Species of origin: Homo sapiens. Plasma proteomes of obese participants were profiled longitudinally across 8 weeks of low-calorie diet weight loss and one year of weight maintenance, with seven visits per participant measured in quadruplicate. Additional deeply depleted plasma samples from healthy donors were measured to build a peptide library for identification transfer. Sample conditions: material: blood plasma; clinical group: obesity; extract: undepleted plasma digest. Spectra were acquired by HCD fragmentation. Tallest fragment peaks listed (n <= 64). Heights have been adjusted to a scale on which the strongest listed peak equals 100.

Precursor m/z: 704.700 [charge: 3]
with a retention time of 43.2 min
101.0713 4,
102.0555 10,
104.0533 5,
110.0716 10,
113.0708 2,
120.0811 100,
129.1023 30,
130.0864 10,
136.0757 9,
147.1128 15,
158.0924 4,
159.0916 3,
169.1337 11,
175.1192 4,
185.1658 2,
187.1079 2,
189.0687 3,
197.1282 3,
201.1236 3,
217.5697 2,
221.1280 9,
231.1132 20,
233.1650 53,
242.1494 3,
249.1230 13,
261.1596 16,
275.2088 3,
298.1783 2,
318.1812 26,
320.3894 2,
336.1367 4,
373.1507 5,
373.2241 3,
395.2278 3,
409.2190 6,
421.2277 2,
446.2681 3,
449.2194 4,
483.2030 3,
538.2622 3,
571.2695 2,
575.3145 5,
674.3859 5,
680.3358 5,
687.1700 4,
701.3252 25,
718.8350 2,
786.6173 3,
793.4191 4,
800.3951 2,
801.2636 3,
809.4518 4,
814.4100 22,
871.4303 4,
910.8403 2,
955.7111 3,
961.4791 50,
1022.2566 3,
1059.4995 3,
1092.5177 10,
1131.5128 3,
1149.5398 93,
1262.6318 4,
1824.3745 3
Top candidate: TVADHRVALGLDAIAC[+57.0215]MGNK, strong
Monoisotopic mass: 2111.0616 Da | Intensity explained: 34% | Neutral mass: 2111.078 Da | Order not fixed by the main ion series: T1-V2, A3-A8, L11-C16
Marked peaks:
1149.5398  y11
129.1023  y1-18
318.1812  y3
261.1596  y2
147.1128  y1
130.0864  y1-17
1092.5177  y10
110.0716  imm(H)
104.0533  imm(M)
1262.6318  y12
449.2194  y4
201.1236  b2
242.1494  internal ALG
1131.5128  y11-18